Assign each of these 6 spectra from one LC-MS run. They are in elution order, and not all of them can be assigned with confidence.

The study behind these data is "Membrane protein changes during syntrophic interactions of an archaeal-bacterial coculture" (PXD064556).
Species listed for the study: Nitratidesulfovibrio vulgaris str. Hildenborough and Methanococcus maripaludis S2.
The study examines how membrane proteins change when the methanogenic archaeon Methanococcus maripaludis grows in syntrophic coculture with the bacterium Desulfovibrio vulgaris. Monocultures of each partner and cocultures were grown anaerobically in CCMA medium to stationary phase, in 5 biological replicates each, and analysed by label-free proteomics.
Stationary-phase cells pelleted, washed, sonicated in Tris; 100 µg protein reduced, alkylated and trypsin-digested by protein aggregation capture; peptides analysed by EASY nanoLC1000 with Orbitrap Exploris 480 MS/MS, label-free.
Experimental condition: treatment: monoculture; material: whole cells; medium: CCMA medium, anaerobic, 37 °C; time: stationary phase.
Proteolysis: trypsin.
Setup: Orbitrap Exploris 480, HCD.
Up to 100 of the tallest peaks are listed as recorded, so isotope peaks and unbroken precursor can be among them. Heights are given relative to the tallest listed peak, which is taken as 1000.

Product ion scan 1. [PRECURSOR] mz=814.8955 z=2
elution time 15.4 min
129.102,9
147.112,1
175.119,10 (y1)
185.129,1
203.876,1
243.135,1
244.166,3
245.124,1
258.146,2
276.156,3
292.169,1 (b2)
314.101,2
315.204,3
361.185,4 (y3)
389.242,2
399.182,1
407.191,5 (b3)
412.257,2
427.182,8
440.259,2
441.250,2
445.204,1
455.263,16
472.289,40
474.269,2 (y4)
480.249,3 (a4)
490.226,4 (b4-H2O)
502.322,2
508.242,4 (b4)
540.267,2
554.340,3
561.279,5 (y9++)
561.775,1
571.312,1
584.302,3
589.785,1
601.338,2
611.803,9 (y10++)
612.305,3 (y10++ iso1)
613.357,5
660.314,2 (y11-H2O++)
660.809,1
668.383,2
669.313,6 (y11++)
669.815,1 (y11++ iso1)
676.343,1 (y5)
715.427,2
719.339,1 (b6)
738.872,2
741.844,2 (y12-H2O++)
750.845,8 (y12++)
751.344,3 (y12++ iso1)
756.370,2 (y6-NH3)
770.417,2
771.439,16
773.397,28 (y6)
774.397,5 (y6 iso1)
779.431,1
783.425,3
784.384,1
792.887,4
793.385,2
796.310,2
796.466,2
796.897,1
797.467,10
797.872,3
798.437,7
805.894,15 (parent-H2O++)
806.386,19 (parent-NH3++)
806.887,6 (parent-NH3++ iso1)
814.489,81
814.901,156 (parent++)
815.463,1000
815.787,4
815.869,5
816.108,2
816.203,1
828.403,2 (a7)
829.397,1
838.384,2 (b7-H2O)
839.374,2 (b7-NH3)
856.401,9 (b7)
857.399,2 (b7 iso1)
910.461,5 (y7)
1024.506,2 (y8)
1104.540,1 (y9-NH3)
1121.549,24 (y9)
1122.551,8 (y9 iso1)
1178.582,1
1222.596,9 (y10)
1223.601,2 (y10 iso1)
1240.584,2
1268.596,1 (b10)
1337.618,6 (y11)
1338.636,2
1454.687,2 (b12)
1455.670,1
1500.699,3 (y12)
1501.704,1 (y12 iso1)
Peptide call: KYDTPNHPW[Oxidation]IGER
ID confidence: 75%
Next best: something else [25%]

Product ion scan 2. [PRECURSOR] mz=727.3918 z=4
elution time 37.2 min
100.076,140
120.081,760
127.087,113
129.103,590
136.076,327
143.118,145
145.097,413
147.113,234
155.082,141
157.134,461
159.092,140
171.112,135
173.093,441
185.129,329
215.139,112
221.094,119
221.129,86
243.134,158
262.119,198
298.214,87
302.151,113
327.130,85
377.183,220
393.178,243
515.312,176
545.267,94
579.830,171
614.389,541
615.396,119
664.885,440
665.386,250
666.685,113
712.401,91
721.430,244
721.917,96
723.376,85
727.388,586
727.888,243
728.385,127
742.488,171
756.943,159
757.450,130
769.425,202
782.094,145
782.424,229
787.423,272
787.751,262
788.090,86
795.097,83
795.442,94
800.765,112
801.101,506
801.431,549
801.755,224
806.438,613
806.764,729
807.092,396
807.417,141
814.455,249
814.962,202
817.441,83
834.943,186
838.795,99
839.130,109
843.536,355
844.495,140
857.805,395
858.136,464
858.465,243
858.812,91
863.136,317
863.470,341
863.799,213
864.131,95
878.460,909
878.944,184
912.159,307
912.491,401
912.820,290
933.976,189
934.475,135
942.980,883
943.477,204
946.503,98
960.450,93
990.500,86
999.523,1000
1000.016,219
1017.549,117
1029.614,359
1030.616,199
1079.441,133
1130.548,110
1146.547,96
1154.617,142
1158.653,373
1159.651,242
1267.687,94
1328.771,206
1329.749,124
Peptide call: none found

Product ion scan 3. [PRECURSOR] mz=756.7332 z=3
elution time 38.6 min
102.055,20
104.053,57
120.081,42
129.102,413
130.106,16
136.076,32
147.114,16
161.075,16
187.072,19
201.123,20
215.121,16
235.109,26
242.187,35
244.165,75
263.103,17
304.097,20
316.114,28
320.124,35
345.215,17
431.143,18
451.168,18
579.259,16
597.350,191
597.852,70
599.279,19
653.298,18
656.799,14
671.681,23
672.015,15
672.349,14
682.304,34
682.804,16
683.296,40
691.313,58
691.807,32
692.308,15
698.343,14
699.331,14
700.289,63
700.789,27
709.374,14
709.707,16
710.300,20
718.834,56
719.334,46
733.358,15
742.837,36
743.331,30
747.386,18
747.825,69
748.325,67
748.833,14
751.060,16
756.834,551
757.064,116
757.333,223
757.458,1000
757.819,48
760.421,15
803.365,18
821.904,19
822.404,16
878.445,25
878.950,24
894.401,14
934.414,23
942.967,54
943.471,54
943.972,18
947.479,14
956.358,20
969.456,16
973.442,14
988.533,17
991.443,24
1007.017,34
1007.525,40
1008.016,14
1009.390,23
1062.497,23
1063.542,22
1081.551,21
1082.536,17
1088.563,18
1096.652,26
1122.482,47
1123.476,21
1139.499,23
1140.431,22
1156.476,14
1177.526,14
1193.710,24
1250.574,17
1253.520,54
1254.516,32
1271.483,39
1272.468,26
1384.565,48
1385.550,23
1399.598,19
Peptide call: none found

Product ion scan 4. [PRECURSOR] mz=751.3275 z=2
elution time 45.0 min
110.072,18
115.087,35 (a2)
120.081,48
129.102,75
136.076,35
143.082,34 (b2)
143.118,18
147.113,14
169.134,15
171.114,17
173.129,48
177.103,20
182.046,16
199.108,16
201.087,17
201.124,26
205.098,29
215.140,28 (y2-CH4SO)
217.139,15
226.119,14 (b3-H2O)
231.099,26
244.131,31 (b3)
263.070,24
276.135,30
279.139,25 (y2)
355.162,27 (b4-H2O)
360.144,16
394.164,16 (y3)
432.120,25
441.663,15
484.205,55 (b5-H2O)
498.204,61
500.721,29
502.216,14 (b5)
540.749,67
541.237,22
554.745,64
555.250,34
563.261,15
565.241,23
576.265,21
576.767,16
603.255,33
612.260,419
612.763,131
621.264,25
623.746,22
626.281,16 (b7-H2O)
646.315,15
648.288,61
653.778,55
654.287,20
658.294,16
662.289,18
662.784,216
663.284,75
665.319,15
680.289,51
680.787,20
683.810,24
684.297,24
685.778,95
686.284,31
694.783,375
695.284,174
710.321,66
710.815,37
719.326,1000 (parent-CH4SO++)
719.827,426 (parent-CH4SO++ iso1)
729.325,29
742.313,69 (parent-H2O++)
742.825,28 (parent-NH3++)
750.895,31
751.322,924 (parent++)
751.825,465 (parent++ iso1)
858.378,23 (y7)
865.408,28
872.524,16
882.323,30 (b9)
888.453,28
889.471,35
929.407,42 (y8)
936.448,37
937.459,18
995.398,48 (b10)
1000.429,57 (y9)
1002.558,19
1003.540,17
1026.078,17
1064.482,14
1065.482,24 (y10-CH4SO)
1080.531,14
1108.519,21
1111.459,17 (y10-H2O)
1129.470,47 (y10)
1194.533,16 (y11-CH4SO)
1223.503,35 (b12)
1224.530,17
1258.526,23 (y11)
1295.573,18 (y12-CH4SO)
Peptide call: AATEEAAEALIDM[Oxidation]L plus a calcium ion in place of two protons (+37.947 Da), site not determined
ID confidence: 90%
Protein's organism: Methanococcus maripaludis

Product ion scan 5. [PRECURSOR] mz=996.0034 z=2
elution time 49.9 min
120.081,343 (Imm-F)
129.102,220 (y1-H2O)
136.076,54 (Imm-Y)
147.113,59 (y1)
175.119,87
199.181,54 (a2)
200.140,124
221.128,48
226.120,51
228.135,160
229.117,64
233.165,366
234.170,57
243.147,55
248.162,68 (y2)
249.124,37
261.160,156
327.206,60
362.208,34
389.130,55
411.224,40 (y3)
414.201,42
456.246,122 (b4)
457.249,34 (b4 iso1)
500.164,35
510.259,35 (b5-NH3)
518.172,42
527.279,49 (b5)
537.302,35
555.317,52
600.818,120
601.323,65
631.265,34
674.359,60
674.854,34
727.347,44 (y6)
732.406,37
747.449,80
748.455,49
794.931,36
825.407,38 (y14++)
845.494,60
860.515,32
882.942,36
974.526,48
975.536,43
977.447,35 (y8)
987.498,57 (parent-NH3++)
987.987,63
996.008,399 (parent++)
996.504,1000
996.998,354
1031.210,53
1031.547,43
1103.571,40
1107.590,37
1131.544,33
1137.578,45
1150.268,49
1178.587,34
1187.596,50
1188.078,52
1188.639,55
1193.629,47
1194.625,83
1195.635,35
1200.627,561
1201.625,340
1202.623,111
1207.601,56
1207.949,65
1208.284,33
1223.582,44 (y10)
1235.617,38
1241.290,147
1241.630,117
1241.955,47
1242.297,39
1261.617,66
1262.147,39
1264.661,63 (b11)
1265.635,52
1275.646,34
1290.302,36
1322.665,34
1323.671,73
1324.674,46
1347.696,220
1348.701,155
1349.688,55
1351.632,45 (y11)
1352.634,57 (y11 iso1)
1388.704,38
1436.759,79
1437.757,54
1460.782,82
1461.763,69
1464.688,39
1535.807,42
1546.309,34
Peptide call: IIDNAIQFVIDMNAYTK with a sodium ion in place of a proton (+21.982 Da); the site is not settled
ID confidence: 75%
Next best: something else [25%]

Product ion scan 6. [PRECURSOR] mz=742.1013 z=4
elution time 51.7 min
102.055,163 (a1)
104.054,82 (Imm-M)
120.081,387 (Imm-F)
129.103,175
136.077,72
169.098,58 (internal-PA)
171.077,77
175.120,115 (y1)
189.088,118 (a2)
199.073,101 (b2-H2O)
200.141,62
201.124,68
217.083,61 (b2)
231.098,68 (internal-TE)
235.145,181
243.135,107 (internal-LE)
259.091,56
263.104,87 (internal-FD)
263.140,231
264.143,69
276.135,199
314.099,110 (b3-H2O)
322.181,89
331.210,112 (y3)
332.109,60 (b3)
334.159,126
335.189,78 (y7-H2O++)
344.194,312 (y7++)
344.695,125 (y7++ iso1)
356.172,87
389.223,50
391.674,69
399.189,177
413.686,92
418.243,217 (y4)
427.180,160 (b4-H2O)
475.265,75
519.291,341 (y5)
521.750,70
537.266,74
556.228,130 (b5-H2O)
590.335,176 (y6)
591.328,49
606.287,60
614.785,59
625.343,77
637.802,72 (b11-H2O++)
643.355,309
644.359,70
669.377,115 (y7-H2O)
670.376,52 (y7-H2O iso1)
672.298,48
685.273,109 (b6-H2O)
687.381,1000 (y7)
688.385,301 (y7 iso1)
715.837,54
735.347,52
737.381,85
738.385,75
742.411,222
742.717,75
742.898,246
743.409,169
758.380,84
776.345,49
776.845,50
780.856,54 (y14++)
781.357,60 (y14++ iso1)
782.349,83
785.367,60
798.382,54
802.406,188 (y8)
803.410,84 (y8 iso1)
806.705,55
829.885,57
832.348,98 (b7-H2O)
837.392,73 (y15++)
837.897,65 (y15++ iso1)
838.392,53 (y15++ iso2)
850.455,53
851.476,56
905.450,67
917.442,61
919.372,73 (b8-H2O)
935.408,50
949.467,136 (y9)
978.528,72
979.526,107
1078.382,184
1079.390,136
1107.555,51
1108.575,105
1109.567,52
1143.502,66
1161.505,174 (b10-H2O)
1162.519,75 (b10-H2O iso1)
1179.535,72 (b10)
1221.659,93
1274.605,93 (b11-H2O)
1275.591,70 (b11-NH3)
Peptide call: ESDLEEFSKNILMDTELFDPATSGVR and a sodium ion in place of a proton (+21.982 Da), position not fixed by the fragments
ID confidence: 45%
Next best: ESDLEEFSKNLLMDTELFDPATSGVR with a sodium ion in place of a proton (+21.982 Da) (unlocalised) [45%]